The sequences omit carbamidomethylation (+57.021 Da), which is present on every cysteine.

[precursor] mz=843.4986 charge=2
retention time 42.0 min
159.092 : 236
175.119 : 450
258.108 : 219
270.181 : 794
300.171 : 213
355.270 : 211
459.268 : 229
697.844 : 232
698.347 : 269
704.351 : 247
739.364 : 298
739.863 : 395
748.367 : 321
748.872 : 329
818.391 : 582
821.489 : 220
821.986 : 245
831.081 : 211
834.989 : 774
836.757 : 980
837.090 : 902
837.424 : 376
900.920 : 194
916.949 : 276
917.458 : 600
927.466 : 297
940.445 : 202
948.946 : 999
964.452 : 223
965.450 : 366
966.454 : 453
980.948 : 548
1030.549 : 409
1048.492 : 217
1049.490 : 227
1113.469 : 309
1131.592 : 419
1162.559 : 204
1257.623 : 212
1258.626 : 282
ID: RLISIVIGTTTEQVR
How sure: 60%
Lower-ranked matches: nothing close
Precursor neutral mass: 1684.983 Da
Fragment assignments: 175.12 y1, 834.99 parent-NH3++

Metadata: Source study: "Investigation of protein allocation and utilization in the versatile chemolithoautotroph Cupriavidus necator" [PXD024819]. Taxonomy: Cupriavidus necator H16. Sample conditions: strain: H16 (DSM 428); genome: GCA_000009285.2; material: whole cells; setting: chemostat steady state; medium: minimal medium, ammonium limitation (fructose carbon source); dilution rate: 0.20 per hour. Digest: trypsin. Spectra were acquired by HCD fragmentation; the instrument was Q Exactive HF.